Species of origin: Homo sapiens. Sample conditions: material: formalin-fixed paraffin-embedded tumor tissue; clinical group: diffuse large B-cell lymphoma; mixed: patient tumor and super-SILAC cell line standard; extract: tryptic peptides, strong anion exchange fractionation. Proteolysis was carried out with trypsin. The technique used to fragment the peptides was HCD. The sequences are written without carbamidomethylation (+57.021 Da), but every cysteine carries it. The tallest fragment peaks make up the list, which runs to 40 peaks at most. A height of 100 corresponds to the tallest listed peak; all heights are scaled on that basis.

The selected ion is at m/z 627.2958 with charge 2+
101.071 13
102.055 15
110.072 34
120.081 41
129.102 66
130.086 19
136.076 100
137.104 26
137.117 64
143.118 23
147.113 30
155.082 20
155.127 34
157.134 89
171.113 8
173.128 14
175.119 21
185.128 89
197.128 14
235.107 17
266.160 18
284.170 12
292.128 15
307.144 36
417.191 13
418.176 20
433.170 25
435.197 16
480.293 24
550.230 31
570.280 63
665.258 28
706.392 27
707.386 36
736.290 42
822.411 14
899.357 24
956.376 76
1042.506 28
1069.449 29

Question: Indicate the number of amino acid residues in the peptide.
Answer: The peptide is 11 residues long.

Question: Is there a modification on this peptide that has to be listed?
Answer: Yes, the peptide carries deamidation on N8.

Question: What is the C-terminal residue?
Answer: Lysine, symbol K.

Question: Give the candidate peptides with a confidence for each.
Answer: ALLGYADN(+0.98)QCK (98%)

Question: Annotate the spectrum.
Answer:
* 136.076 = imm. Y
* 185.128 = b2
* 157.134 = a2
* 956.376 = y8
* 129.102 = y1-H2O
* 736.290 = y6
* 307.144 = y2
* 550.230 = y4
* 147.113 = y1
* 1069.449 = y9
* 665.258 = y5
* 899.357 = y7
* 143.118 = int(LG-CO)
* 418.176 = y3-NH3
* 130.086 = y1-NH3
* 235.107 = int(YA)
* 435.197 = y3
* 292.128 = int(GYA)
* 101.071 = imm. Q
* 417.191 = y3-H2O
* 171.113 = int(LG)